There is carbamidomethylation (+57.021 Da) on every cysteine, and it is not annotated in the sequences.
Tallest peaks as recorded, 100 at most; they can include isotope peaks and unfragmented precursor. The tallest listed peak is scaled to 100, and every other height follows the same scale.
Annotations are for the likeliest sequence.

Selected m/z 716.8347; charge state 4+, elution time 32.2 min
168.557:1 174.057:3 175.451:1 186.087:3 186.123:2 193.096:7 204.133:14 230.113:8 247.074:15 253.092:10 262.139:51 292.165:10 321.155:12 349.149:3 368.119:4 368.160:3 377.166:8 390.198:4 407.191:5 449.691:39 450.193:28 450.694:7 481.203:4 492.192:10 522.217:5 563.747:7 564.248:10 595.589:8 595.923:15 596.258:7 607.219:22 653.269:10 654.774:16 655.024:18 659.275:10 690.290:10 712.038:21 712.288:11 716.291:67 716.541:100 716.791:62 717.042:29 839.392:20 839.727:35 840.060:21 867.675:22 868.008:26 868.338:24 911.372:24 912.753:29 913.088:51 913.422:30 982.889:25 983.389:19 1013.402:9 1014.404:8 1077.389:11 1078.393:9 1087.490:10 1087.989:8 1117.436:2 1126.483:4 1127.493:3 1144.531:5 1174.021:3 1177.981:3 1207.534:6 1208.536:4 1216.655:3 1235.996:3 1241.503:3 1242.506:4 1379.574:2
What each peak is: 186.087 = b3, 186.123 = y2-H2O, 204.133 = y2, 321.155 = a4, 349.149 = b4, 390.198 = y4, 839.392 = y23+++, 839.727 = y23+++ M+1, 840.060 = y23+++ M+2, 912.753 = y25+++, 913.088 = y25+++ M+1, 913.422 = y25+++ M+2, 1087.490 = y20++, 1087.989 = y20++ M+1, 1174.021 = b22++, 1207.534 = y11, 1208.536 = y11 M+1
Suggested sequence: GAGYTQITKIEADDGHWEGEGMKADGK
Match probability: 90%
Modified residues: none | Error: +0.5 ppm | Explained intensity: 23% | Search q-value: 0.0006 | Neutral mass: 2863.310 Da

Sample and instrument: The digestion used trypsin. Instrument: Orbitrap Fusion Lumos (fragmentation by HCD).